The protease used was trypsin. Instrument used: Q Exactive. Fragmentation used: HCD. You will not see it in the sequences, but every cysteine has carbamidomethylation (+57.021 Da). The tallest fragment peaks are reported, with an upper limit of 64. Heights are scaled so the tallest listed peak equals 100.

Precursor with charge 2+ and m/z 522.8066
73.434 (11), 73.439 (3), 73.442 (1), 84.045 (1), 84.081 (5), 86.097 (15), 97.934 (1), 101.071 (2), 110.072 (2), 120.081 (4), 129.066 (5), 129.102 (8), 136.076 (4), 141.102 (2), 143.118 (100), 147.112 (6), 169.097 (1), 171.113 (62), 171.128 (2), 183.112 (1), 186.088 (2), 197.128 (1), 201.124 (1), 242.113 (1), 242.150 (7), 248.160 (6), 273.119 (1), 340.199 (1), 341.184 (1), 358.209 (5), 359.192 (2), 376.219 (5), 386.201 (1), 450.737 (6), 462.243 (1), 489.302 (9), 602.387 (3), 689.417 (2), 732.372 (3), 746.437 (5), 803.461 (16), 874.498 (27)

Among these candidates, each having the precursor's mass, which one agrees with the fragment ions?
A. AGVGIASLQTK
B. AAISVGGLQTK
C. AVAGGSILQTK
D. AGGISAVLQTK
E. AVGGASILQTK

Option C: AVAGGSILQTK. Matched b and y ions by option: 5 for A, 4 for B, 11 for C, 8 for D and 8 for E.

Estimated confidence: high, 99%
Marked peaks: 84.045 is imm(Q-NH3); 84.081 is imm(K-NH3); 86.097 is imm(L/I); 101.071 is imm(Q); 129.066 is AG internal; 129.102 is y1-H2O; 143.118 is a2; 147.112 is y1; 171.113 is b2; 183.112 is SI-H2O internal; 186.088 is AGG internal; 201.124 is SI internal; 242.150 is b3; 248.160 is y2; 273.119 is AGGS internal; 358.209 is y3-H2O; 359.192 is y3-NH3; 376.219 is y3; 489.302 is y4; 602.387 is y5; 689.417 is y6; 746.437 is y7; 803.461 is y8; 874.498 is y9